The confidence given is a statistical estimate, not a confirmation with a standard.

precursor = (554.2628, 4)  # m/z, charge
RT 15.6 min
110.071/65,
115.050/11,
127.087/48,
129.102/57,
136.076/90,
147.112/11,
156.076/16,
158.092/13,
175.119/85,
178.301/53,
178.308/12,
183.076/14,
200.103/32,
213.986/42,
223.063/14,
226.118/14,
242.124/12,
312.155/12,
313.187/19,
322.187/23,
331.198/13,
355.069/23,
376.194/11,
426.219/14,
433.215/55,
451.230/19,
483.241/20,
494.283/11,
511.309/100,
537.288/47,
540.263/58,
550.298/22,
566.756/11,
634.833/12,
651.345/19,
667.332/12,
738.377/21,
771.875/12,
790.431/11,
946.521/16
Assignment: AQLVGHHSHTTGGGGGGYGGGGHR [90%]
Modifications: none
Error: -0.1 ppm
Intensity explained: 37%
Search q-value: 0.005
Protein: Uncharacterized protein (O3P69_000147, A0AAW0UXX3)
Organism: Scylla paramamosain
Precursor neutral mass: 2213.022 Da
Order not fixed by the main ion series: A1-Q2, V4-Y18, G21-H23
Ion assignments: 110.071 (H immonium); 136.076 (Y immonium); 158.092 (y1-NH3); 175.119 (y1); 183.076 (b2-NH3); 200.103 (b2); 242.124 (y5^2); 313.187 (b3); 426.219 (y4); 483.241 (y5); 540.263 (y6)

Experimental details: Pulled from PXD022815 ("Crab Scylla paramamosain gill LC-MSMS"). Taxonomy: Scylla paramamosain. Proteolytic enzyme: trypsin. These are HCD spectra acquired on Orbitrap Fusion Lumos.